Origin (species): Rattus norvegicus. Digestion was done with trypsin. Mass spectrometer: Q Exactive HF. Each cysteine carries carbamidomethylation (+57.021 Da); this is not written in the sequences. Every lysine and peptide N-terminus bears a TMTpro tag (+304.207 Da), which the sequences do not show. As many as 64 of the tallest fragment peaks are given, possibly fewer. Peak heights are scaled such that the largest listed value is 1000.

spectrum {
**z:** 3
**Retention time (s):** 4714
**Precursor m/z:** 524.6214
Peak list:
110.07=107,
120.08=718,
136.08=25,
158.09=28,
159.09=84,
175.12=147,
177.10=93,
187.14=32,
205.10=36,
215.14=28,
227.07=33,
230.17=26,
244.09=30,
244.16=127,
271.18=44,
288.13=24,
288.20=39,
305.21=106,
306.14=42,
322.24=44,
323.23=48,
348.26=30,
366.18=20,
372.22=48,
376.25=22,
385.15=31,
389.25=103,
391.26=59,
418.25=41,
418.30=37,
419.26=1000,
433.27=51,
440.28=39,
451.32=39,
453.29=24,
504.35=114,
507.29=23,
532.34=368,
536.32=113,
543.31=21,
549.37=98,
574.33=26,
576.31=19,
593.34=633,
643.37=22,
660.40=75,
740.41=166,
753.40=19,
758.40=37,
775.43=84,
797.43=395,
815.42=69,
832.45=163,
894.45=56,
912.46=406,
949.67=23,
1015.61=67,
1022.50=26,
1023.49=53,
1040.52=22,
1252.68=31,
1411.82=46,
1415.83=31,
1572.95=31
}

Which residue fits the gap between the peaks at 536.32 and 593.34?
A difference of 57.02 is observed; it matches glycine (G), residue mass 57.02.

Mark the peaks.
175.12 y1 +R | 288.20 y2 +L | 389.25 y3 +T | 536.32 y4 +F | 593.34 y5 +G | 740.41 y6 +F | 797.43 y7 +G | 912.46 y8 +D | 1040.52 y9 +Q | 419.26 b1 +N | 532.34 b2 +L | 660.40 b3 +Q | 775.43 b4 +D | 832.45 b5 +G | 158.09 y1-NH3 | 271.18 y2-NH3 | 372.22 y3-NH3 | 576.31 y5-NH3 | 894.45 y8-H2O | 1022.50 y9-H2O | 1023.49 y9-NH3 | 643.37 b3-NH3 | 758.40 b4-NH3 | 815.42 b5-NH3 | 391.26 a1 | 504.35 a2 | 177.10 int GF-CO | 187.14 int TL-CO | 205.10 int GF | 215.14 int TL | 244.09 int QD | 288.13 int GFT-H2O | 306.14 int GFT | 120.08 imm. F | 305.21 tag ion

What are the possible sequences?
NLQDGFGFTLR
Estimated confidence: 0.99

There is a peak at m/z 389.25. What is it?
Identity of m/z 389.25: y3 - the last 3 residues (TLR), charge 1+.

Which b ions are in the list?
b1, b2, b3, b4 and b5.

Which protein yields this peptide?
Rho GTPase activating protein 23 (Arhgap23, F1M2D4), residues 49 to 59.